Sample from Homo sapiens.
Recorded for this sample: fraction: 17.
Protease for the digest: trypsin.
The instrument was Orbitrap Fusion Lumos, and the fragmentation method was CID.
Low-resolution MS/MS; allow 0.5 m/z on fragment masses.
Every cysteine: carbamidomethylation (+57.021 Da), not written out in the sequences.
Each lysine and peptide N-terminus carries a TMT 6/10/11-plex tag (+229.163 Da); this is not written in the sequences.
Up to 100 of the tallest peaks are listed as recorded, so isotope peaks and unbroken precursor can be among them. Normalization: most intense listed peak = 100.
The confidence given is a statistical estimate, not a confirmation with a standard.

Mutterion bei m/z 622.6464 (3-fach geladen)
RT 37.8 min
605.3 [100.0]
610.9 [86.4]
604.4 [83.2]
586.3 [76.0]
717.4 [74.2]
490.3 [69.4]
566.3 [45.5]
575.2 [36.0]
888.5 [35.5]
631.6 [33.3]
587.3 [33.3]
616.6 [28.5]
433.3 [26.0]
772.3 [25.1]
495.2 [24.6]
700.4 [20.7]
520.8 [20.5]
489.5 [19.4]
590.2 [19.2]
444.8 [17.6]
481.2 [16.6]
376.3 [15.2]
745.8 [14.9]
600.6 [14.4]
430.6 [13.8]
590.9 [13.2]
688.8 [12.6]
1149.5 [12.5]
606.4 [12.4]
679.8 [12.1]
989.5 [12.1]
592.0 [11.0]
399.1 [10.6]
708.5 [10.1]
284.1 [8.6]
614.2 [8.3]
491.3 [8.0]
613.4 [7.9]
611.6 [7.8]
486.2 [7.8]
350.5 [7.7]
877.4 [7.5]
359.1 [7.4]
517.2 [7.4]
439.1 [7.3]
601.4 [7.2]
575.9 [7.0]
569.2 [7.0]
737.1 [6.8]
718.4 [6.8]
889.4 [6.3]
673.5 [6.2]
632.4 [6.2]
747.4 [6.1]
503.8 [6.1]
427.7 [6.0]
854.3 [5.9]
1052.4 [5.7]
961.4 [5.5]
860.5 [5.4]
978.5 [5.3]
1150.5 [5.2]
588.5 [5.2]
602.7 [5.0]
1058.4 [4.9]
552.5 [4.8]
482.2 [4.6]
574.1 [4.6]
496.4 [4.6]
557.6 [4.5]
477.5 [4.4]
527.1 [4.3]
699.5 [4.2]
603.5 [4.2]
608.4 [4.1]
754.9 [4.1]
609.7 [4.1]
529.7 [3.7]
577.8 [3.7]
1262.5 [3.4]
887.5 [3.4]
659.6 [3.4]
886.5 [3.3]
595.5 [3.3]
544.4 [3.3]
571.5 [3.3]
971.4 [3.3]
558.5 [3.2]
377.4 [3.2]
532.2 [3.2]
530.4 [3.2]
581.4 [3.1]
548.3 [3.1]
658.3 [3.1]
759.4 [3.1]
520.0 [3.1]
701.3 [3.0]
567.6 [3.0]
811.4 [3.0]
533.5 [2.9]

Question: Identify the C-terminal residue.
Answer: Lysine [K].

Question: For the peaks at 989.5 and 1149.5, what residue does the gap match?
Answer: The difference is 160.0, which corresponds to cysteine (C) with carbamidomethylation, residue mass 160.0.

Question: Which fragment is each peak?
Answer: 376.3 is y1 +K | 433.3 is y2 +G | 490.3 is y3 +G | 604.4 is y4 +N | 877.4 is y6 +CL | 978.5 is y7 +T | 605.3 is b3 +CSQ | 759.4 is b5 +PG | 888.5 is b6 +E | 444.8 is b6++ | 989.5 is b7 +T | 495.2 is b7++ | 1149.5 is b8 +C | 575.2 is b8++ | 1262.5 is b9 +L | 688.8 is b10++ +N | 745.8 is b12++ +GG | 586.3 is y4-H2O | 699.5 is y5-H2O | 700.4 is y5-NH3 | 971.4 is b7-H2O | 566.3 is b8-H2O++ | 679.8 is b10-H2O++ | 708.5 is b11-H2O++ | 631.6 is y10++ or b9++ | 717.4 is y5 or b11++ | 616.6 is parent-H2O+++ | 377.4 is y1 iso1 | 491.3 is y3 iso1 | 587.3 is y4-H2O iso1 | 606.4 is b3 iso1 | 701.3 is y5-NH3 iso1 | 889.4 is b6 iso1 | 1150.5 is b8 iso1

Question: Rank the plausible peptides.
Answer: CSQPGETCLNGGK
Confidence in the match: 99%

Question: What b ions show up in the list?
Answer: b3, b5, b6, b7, b8, b9, b10 and b12.

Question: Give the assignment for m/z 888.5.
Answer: The peak at m/z 888.5 is the ion b6, which here means the first 6 residues (CSQPGE), charge 1+.

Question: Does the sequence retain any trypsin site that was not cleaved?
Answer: Zero.